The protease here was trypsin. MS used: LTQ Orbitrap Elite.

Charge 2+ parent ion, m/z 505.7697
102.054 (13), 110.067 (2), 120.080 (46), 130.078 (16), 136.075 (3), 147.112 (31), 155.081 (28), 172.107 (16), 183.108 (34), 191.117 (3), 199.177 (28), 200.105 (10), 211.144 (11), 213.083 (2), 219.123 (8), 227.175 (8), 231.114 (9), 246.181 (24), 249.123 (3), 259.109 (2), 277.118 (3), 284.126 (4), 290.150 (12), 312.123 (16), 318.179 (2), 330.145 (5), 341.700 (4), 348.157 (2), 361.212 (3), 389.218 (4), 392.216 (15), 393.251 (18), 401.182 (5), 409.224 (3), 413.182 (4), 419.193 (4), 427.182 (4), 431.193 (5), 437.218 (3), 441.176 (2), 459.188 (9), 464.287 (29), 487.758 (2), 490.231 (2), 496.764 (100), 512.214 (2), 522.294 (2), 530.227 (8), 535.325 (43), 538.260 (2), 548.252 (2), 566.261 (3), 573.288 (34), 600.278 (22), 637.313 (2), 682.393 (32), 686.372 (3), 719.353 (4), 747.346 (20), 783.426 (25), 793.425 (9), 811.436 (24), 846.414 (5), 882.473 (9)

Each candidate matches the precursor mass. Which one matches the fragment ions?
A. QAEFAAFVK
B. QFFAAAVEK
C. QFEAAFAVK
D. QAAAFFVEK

(A)
b and y ion matches: 10 for A, 2 for B, 5 for C and 5 for D.

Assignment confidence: very strong, 99%
Explained peaks: 102.054 -> Imm-E | 120.080 -> Imm-F | 147.112 -> y1 | 172.107 -> a2 | 200.105 -> b2 | 246.181 -> y2 | 249.123 -> EF-CO internal | 259.109 -> EF-H2O internal | 277.118 -> EF internal | 290.150 -> FAA internal | 330.145 -> AEF-H2O internal | 341.700 -> y6(2+) | 348.157 -> AEF internal | 389.218 -> AAFV internal | 393.251 -> y3 | 419.193 -> AEFA internal | 437.218 -> FAAF internal | 459.188 -> b4-NH3 | 464.287 -> y4 | 496.764 -> prec-H2O(2+) | 530.227 -> b5-NH3 | 535.325 -> y5 | 600.278 -> b6-H2O | 682.393 -> y6 | 747.346 -> b7-H2O | 793.425 -> y7-H2O | 811.436 -> y7 | 846.414 -> b8-H2O | 882.473 -> y8